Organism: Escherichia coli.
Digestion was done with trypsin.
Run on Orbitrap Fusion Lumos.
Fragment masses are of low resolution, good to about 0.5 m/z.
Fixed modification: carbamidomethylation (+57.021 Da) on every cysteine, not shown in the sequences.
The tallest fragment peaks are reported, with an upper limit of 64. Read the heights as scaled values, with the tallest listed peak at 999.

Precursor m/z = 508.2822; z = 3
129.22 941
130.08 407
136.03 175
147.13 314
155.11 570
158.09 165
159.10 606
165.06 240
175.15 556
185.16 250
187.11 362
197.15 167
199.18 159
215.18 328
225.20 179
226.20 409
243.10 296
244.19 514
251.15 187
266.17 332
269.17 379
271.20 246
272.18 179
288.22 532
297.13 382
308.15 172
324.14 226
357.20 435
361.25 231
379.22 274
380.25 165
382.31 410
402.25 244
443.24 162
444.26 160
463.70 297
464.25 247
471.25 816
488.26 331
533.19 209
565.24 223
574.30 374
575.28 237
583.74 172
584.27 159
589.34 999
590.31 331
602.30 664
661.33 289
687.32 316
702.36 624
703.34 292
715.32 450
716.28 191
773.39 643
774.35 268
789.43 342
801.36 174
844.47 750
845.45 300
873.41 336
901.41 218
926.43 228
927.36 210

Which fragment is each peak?
y1 +K at 147.13, y2 +P at 244.19, y7³⁺ at 308.15, b4 at 471.25, b5 +M at 602.30, b6 +L at 715.32, b7 +W at 901.41, y2-H2O at 226.20, a1 at 129.22, b3 or y3 at 357.20, b9²⁺ or y9²⁺ at 583.74, imm. W at 159.10, b6 M+1 at 716.28

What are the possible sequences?
RAENMLWHKLPK 0.99

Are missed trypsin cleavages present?
Count: 2. Location: after R1 and K9.